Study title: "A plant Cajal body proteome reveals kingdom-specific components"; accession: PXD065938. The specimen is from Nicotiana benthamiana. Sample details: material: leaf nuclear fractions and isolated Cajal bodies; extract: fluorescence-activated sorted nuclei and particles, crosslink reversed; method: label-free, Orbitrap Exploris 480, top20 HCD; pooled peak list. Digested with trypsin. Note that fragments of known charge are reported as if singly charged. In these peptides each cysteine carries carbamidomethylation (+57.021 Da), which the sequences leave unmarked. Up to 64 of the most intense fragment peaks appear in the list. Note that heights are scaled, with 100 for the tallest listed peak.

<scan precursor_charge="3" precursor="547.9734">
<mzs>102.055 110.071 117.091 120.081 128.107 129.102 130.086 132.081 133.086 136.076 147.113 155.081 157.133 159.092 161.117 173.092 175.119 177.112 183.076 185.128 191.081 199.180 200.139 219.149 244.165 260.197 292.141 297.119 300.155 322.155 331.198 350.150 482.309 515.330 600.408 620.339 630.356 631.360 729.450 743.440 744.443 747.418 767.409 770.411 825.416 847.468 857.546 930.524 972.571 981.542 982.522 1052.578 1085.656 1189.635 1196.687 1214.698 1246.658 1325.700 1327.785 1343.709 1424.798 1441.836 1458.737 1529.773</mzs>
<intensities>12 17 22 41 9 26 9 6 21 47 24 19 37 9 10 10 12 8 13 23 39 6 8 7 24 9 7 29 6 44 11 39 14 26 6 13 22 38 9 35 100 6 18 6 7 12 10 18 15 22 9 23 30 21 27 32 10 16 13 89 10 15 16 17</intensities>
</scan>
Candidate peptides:
#1 EANVE(me)LDKELNLLK (0.35)
#2 something unlisted (0.65)
Precursor neutral mass: 1640.898 Da
What each peak is: 1085.656 y9; 297.119 b3-H2O; 129.102 y1-H2O; 147.113 y1; 244.165 y4^2+; 1441.836 y12; 972.571 y8; 1327.785 y11; 183.076 b2-H2O; 102.055 a1; 173.092 a2; 857.546 y7; 1424.798 y12-NH3; 130.086 y1-NH3; 729.450 y6; 260.197 y2; 600.408 y5